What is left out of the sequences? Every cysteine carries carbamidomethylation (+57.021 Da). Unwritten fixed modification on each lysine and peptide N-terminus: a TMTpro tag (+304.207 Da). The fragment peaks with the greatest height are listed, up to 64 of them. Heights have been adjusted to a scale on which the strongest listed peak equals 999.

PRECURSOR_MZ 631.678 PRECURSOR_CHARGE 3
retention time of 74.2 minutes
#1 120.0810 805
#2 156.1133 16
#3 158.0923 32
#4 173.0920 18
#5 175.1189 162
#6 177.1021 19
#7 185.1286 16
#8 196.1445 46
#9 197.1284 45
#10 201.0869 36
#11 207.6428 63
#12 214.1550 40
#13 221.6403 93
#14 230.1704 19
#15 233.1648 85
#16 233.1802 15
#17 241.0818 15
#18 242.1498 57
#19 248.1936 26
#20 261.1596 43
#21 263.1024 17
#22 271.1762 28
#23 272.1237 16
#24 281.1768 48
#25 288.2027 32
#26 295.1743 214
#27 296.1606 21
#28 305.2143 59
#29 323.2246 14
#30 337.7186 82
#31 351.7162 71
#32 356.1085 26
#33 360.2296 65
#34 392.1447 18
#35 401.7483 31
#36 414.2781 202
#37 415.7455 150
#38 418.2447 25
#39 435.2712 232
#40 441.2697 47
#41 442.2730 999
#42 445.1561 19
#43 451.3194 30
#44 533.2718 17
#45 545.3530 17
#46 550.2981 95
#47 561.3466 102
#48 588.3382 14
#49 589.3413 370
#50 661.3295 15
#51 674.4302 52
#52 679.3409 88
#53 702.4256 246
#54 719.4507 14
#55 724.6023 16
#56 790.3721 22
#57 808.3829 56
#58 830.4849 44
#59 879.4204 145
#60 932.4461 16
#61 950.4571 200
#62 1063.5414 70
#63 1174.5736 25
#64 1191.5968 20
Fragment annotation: 175.1189 is y1, 288.2027 is y2, 435.2712 is y3, 550.2981 is y4, 679.3409 is y5, 808.3829 is y6, 879.4204 is y7, 950.4571 is y8, 1063.5414 is y9, 1191.5968 is y10, 442.2730 is b1, 221.6403 is b1^2, 589.3413 is b2, 295.1743 is b2^2, 702.4256 is b3, 351.7162 is b3^2, 830.4849 is b4, 415.7455 is b4^2, 158.0923 is y1-NH3, 271.1762 is y2-NH3, 418.2447 is y3-NH3, 533.2718 is y4-NH3, 661.3295 is y5-H2O, 790.3721 is y6-H2O, 932.4461 is y8-H2O, 1174.5736 is y10-NH3, 414.2781 is a1, 561.3466 is a2, 674.4302 is a3, 173.0920 is internal AE-CO, 185.1286 is internal IA, 201.0869 is internal AE, 214.1550 is internal LQ-CO, 233.1648 is internal FL-CO, 242.1498 is internal LQ, 261.1596 is internal FL, 263.1024 is internal DF, 272.1237 is internal AAE, 392.1447 is internal EDF, 445.1561 is internal AEED, 120.0810 is Imm-F, 305.2143 is whole tag
Peptide candidates:
* HFLQIAAEEDFLR	confident
Elemental formula: C81[13C]7H134N20[15N]2O24; Theoretical neutral mass: 1892.0117 Da; Explained intensity: 88%; Cleavages seen: 12 of 12; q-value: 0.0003; Source protein: Kelch-like family member 26 (Klhl26, A0ABK0LIM8); Position in protein: 217-229; Protein's organism: Rattus norvegicus; Observed mass: 1892.012 Da; Order not shown by the fragments: none

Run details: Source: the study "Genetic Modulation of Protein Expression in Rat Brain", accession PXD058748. Sample: Rattus norvegicus. Conditions of this sample: material: whole brain. Cleaved with trypsin. For these measurements the instrument was Orbitrap Fusion and fragmentation was done by HCD.